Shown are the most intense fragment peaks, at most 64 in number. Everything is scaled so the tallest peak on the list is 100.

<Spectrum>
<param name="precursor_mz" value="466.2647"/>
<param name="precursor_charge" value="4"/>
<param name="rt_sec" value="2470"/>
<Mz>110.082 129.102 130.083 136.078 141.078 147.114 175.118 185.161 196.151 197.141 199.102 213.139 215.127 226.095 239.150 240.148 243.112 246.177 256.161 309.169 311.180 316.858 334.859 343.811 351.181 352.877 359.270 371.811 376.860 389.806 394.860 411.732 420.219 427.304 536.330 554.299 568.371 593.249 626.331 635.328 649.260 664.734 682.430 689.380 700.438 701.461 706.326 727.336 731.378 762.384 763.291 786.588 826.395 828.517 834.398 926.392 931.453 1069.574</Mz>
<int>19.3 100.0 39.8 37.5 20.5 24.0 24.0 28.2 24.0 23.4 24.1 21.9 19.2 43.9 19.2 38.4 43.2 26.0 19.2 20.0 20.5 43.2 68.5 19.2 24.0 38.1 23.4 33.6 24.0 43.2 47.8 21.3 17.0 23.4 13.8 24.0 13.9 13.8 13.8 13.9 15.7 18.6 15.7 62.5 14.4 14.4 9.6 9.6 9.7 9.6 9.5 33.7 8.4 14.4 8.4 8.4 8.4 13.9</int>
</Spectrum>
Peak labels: 129.102: y1-H2O | 136.078: Imm-Y | 147.114: y1 | 239.150: b2-H2O | 246.177: y2 | 359.270: y3 | 554.299: b5-H2O | 689.380: y12^2 | 700.438: y6 | 828.517: y7
Potential peptides:
- QKVESALDYKNQVLVK | fairly confident, 90%
Modifications: none
Molecular formula: C83H140N22O26
Precursor mass error: -0.7 ppm
Backbone bonds with an ion: 6 of 15
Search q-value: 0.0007

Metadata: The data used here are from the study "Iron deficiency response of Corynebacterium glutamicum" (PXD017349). The sample under study is from Corynebacterium glutamicum ATCC 13032. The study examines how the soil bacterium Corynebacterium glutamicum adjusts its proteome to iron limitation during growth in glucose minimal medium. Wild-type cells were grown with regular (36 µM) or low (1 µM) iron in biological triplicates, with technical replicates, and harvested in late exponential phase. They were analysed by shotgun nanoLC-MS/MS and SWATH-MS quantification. Sample conditions: strain: ATCC 13032; genotype: wild type; material: cells; medium: glucose minimal medium; time: late exponential phase; treatment: regular iron; dose: 36 µM iron. Enzymatic digestion was performed using trypsin. The mass spectrometer used for acquisition was TripleTOF 6600.